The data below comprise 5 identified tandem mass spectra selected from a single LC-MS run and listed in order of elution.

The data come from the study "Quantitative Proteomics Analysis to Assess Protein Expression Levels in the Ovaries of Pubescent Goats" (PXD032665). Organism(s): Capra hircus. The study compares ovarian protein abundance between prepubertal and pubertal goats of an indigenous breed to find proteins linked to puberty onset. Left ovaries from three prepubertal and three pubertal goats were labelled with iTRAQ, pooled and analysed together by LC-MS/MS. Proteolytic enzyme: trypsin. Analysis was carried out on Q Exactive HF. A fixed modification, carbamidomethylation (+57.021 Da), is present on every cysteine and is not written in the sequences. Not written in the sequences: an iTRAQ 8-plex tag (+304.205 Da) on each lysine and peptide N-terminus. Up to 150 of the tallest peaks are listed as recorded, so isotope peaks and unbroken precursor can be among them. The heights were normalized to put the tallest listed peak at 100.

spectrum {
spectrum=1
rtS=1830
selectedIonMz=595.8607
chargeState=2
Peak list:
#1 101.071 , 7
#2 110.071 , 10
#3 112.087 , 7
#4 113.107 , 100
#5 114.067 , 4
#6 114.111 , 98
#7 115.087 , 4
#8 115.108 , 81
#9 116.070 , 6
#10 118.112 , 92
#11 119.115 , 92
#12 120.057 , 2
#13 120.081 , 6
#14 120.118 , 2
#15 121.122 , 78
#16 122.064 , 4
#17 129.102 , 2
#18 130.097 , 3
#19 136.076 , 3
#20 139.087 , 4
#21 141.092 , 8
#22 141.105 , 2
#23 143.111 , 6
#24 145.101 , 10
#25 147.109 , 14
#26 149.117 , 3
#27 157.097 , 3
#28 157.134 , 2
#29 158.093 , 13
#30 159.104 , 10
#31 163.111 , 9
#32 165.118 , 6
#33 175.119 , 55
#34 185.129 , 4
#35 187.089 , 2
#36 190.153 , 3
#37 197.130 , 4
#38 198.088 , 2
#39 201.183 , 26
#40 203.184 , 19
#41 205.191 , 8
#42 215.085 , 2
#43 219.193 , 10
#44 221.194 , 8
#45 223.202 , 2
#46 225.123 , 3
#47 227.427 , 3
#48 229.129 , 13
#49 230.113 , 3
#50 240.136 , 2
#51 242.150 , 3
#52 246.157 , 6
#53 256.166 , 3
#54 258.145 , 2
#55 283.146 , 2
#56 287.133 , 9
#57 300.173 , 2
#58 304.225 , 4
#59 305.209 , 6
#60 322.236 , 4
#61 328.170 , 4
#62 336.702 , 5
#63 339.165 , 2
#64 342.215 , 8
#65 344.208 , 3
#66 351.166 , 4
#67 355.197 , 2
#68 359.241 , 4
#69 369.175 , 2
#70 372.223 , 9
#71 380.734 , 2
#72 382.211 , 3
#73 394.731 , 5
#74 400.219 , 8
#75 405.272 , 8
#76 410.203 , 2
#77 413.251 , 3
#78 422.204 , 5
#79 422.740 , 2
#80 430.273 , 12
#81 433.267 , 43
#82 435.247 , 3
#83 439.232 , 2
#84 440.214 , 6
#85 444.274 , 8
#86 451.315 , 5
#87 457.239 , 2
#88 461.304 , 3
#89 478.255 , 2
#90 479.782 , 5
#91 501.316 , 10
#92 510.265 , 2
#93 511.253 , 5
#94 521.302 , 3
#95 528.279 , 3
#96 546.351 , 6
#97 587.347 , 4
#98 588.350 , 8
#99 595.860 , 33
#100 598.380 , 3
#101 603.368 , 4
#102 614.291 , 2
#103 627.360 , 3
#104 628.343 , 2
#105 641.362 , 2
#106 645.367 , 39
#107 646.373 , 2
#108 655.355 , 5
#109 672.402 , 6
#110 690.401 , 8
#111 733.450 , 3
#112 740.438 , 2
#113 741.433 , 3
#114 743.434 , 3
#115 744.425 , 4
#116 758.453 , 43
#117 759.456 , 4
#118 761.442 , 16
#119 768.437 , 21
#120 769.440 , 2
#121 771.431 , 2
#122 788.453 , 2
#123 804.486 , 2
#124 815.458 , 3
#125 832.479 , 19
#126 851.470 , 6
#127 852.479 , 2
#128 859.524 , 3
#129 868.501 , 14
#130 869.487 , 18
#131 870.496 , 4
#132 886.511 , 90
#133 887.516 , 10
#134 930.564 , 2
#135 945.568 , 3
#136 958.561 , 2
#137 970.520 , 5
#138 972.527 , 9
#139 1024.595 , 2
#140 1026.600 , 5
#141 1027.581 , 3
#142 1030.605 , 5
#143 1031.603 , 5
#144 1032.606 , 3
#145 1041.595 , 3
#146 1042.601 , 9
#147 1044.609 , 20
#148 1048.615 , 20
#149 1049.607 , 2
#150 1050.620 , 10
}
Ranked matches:
1) QLGSAALAR, 0.99
Order not shown by the fragments: none
Peak assignments: 101.071: immonium Q, 112.087: immonium R-NH3, 113.107: reporter, 114.111: reporter, 115.108: reporter, 118.112: reporter, 119.115: reporter, 120.118: reporter, 121.122: reporter, 158.093: y1-NH3, 175.119: y1, 229.129: y2-NH3, 230.113: internal-SAA, 240.136: internal-LGS-H2O, 246.157: y2, 256.166: internal-AAL, 258.145: internal-LGS, 287.133: internal-GSAA, 342.215: y3-NH3, 359.241: y3, 405.272: a1, 413.251: y4-NH3, 430.273: y4, 433.267: b1, 501.316: y5, 546.351: b2, 587.347: parent-NH3 2+, 588.350: y6, 595.860: parent 2+, 603.368: b3, 627.360: y7-H2O, 628.343: y7-NH3, 645.367: y7, 646.373: y7 13C, 672.402: b4-H2O, 690.401: b4, 733.450: a5, 740.438: y8-H2O, 741.433: y8-NH3, 743.434: b5-H2O, 744.425: b5-NH3, 758.453: y8, 759.456: y8 13C, 761.442: b5, 804.486: a6, 815.458: b6-NH3, 832.479: b6, 945.568: b7

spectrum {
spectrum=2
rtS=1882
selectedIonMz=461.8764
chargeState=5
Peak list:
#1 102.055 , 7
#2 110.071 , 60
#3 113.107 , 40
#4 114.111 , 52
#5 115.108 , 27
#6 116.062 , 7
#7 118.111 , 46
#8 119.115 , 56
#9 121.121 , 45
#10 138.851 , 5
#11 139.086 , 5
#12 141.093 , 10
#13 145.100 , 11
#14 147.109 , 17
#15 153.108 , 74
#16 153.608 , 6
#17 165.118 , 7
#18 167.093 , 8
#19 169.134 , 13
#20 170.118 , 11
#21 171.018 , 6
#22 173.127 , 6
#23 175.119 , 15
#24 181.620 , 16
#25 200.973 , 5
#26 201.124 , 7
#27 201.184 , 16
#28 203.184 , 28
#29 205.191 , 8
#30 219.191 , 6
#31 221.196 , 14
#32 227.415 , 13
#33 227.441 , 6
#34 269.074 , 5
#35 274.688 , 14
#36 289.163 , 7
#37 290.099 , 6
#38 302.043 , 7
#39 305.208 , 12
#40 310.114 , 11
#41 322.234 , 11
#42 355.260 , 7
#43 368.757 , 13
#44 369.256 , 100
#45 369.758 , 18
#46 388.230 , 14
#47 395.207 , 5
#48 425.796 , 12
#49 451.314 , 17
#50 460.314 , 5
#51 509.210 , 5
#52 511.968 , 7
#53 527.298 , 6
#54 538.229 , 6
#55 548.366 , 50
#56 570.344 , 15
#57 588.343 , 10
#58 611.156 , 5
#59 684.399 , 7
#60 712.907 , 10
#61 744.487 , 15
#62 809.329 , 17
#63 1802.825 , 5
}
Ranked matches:
1) KISSDLDGHPVPK, 0.99
Protein match: Transketolase (TKT, A0A8C2SJN3); Order not shown by the fragments: S3-D5, P10-V11
Peak assignments: 110.071: immonium H, 113.107: reporter, 114.111: reporter, 115.108: reporter, 118.111: reporter, 119.115: reporter, 121.121: reporter, 274.688: y2 2+, 305.208: tag ion, 310.114: internal-DGH, 369.256: b1 2+, 369.758: b1 2+ 13C, 425.796: b2 2+, 451.314: y1, 527.298: y7 2+, 548.366: y2, 570.344: b5 2+, 684.399: b7 2+, 712.907: b8 2+, 744.487: y4

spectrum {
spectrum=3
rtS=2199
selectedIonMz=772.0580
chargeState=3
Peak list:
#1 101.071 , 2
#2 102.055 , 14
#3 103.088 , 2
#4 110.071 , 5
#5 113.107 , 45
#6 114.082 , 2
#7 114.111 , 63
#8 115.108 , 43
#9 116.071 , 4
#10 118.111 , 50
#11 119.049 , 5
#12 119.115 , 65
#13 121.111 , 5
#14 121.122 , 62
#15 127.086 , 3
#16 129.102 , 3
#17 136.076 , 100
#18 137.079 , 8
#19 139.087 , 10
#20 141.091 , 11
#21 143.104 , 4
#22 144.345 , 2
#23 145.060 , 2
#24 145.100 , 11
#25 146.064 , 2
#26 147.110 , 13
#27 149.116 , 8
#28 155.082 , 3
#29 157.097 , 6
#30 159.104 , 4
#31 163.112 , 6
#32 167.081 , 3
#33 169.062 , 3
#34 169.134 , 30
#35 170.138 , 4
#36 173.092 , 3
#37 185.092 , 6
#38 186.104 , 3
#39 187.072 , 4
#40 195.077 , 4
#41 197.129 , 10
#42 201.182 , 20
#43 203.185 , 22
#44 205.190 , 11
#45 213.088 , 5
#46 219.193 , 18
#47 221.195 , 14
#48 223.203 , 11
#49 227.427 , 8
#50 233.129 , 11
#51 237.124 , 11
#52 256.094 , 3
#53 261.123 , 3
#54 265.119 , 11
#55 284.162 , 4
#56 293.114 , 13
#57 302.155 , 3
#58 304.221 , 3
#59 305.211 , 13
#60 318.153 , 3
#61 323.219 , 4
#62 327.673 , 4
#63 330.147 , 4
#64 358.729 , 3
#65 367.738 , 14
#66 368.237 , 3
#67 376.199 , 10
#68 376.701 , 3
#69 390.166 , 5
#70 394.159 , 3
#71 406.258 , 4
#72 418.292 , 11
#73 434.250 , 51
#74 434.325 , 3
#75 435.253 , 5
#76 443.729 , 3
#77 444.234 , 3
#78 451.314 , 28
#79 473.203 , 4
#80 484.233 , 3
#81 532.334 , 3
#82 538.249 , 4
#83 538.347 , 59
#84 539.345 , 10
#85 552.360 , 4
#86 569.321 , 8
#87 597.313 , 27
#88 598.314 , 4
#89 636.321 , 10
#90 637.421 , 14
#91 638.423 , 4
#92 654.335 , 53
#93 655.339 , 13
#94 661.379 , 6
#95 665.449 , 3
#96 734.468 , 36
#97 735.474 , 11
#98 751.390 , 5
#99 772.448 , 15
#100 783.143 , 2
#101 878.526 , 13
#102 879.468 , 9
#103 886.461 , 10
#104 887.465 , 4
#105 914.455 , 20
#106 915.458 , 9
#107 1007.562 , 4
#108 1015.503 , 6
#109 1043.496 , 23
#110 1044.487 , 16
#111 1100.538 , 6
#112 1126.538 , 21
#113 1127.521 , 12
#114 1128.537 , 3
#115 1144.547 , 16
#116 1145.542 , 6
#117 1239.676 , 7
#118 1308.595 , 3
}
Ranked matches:
1) EYGPYETYEGSPVSK, 0.99
Order not shown by the fragments: G10-S11
Peak assignments: 102.055: immonium E, 113.107: reporter, 114.111: reporter, 115.108: reporter, 118.111: reporter, 119.115: reporter, 121.111: reporter, 121.122: reporter, 127.086: internal-GP-CO, 136.076: immonium Y, 137.079: immonium Y 13C, 145.060: internal-GS, 155.082: internal-GP, 157.097: internal-SP-CO, 167.081: internal-SP-H2O, 169.062: internal-EG-H2O, 169.134: internal-PV-CO, 170.138: internal-PV-CO 13C, 185.092: internal-SP, 187.072: internal-EG, 197.129: internal-PV, 233.129: internal-PY-CO, 237.124: internal-TY-CO, 261.123: internal-PY, 265.119: internal-TY, 284.162: internal-SPV, 293.114: internal-YE, 305.211: tag ion, 358.729: y4-H2O 2+, 367.738: y4 2+, 368.237: y4 2+ 13C, 390.166: internal-PYE, 394.159: internal-YET, 406.258: a1, 434.250: b1, 435.253: b1 13C, 451.314: y1, 538.347: y2, 569.321: a2, 597.313: b2, 598.314: b2 13C, 636.321: b3-H2O, 637.421: y3, 638.423: y3 13C, 654.335: b3, 655.339: b3 13C, 734.468: y4, 735.474: y4 13C, 751.390: b4, 878.526: y6, 886.461: a5, 887.465: a5 13C, 914.455: b5, 915.458: b5 13C, 1007.562: y7, 1015.503: a6, 1043.496: b6, 1126.538: b7-H2O, 1144.547: b7, 1145.542: b7 13C

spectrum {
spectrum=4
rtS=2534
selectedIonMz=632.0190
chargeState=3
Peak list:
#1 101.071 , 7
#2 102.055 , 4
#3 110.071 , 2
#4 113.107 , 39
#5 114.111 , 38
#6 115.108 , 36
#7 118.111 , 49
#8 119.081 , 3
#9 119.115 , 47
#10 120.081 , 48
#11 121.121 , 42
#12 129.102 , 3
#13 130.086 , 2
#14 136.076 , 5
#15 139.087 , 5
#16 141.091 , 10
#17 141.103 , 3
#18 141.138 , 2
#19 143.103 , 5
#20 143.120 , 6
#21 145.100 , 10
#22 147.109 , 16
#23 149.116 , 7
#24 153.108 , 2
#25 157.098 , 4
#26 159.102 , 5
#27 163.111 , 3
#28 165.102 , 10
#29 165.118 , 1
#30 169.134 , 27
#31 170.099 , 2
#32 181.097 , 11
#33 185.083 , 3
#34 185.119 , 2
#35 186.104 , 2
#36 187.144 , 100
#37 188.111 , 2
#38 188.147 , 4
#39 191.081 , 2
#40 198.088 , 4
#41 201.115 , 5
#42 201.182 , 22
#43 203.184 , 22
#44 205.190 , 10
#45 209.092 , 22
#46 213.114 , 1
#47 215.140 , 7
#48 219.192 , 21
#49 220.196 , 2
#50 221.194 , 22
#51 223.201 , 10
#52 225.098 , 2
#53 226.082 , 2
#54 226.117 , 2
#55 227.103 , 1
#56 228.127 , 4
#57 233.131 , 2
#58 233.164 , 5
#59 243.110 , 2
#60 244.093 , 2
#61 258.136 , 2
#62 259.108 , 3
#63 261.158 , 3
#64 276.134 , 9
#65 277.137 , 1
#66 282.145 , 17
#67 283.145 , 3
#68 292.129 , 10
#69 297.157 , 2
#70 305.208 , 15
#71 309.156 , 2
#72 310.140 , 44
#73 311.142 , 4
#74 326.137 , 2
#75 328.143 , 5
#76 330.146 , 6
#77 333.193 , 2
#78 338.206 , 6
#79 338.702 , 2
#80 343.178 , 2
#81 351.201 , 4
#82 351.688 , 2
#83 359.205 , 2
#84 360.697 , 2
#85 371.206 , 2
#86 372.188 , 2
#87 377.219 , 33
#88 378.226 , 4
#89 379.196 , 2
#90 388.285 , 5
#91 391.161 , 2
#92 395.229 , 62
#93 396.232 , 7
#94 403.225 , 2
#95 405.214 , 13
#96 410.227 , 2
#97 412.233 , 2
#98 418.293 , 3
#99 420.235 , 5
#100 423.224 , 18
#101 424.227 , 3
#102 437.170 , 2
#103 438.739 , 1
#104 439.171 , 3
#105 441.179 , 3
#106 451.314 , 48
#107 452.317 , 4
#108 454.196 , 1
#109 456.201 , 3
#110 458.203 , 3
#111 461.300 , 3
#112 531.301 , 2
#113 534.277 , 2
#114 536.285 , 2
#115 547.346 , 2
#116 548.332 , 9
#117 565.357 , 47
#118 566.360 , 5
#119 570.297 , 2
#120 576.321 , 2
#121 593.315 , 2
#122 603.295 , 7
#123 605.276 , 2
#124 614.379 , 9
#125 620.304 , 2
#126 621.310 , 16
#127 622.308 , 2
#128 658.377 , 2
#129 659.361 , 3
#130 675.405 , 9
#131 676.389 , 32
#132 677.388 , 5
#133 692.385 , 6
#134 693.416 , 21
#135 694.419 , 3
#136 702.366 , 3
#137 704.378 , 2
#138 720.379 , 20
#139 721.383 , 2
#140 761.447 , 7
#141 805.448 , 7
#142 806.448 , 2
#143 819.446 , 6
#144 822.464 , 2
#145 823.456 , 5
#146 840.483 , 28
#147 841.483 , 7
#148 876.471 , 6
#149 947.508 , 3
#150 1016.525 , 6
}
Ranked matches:
1) DGGSVVGASVFYK, 0.90
Order not shown by the fragments: S9-V10
Peak assignments: 113.107: reporter, 114.111: reporter, 115.108: reporter, 118.111: reporter, 119.115: reporter, 121.121: reporter, 136.076: immonium Y, 305.208: tag ion, 420.235: b1, 451.314: y1, 452.317: y1 13C, 534.277: b3, 593.315: a4, 603.295: b4-H2O, 614.379: y2, 621.310: b4, 622.308: b4 13C, 692.385: a5, 702.366: b5-H2O, 720.379: b5, 721.383: b5 13C, 761.447: y3, 819.446: b6, 876.471: b7, 947.508: b8, 1016.525: b9-H2O

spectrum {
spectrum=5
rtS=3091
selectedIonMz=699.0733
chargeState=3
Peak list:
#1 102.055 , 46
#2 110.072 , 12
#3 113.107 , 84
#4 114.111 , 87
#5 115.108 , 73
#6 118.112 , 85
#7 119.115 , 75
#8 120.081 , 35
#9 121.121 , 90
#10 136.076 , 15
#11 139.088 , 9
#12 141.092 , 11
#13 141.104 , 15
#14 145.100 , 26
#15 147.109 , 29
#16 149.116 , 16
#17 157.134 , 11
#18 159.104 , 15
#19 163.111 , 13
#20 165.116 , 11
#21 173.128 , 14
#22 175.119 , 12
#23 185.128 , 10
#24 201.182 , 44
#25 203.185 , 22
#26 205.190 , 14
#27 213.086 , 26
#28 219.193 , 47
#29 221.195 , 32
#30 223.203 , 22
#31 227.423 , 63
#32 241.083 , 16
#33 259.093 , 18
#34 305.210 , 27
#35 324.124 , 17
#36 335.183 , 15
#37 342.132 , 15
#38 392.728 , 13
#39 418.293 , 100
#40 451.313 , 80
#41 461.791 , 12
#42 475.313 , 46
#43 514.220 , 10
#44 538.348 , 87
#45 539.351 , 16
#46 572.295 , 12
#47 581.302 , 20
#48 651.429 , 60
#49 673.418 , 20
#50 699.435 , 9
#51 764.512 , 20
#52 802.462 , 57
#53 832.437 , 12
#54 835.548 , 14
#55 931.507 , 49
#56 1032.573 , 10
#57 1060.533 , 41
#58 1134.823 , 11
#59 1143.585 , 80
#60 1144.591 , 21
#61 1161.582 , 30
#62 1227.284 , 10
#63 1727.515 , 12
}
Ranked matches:
1) LGPTEEETVALLSK, 0.99
Order not shown by the fragments: P3-T4
Peak assignments: 102.055: immonium E, 113.107: reporter, 114.111: reporter, 115.108: reporter, 118.112: reporter, 119.115: reporter, 121.121: reporter, 185.128: internal-AL, 305.210: tag ion, 418.293: b1, 451.313: y1, 475.313: b2, 538.348: y2, 539.351: y2 13C, 651.429: y3, 673.418: b4, 764.512: y4, 802.462: b5, 835.548: y5, 931.507: b6, 1060.533: b7, 1143.585: b8-H2O, 1144.591: b8-H2O 13C, 1161.582: b8